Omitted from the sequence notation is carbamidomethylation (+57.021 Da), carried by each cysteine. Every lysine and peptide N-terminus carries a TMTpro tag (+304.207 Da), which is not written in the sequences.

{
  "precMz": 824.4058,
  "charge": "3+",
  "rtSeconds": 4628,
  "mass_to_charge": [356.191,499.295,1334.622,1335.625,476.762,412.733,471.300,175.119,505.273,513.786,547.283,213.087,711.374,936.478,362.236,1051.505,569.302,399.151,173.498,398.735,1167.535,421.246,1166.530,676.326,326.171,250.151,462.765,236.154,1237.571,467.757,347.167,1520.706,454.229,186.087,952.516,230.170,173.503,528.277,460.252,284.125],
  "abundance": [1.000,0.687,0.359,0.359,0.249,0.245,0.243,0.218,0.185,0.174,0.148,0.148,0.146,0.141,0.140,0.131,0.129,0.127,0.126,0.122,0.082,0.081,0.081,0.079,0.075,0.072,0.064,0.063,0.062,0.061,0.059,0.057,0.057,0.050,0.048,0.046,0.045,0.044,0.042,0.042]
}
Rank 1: GHPDLQGQPADDIFESIGDR
Assignment confidence: secure, 99%
Modifications: only the fixed ones; Molecular formula: C100[13C]7H164N28[15N]2O37; Precursor error: -3.8 ppm; Matched intensity: 87%; From protein: Protein ERGIC-53 (Lman1, Q62902); Location: 318-337; Species: Rattus norvegicus; Neutral mass: 2470.196 Da; Order not fixed by the main ion series: P3-D4, I13-F14, G18-D19
Fragment matches:
- 175.119: y(1)
- 347.167: y(3)
- 460.252: y(4)
- 547.283: y(5)
- 676.326: y(6)
- 936.478: y(8)
- 1051.505: y(9)
- 1166.530: y(10)
- 1237.571: y(11)
- 1334.622: y(12)
- 362.236: b(1)
- 499.295: b(2)
- 250.151: b(2)++
- 711.374: b(4)
- 356.191: b(4)++
- 412.733: b(5)++
- 952.516: b(6)
- 476.762: b(6)++
- 505.273: b(7)++
- 569.302: b(8)++
- 467.757: b(6)-H2O++
- 471.300: a(2)
- 186.087: internal-QG
- 213.087: internal-PD
- 284.125: internal-PAD
- 326.171: internal-PDL
- 399.151: internal-PADD
- 454.229: internal-PDLQ
- 1167.535: y(10) isotope
- 1335.625: y(12) isotope

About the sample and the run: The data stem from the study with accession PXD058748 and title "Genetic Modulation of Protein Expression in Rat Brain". The sample analysed here came from Rattus norvegicus. The sample: material: whole brain. Digested with trypsin. Acquired on Orbitrap Fusion with HCD.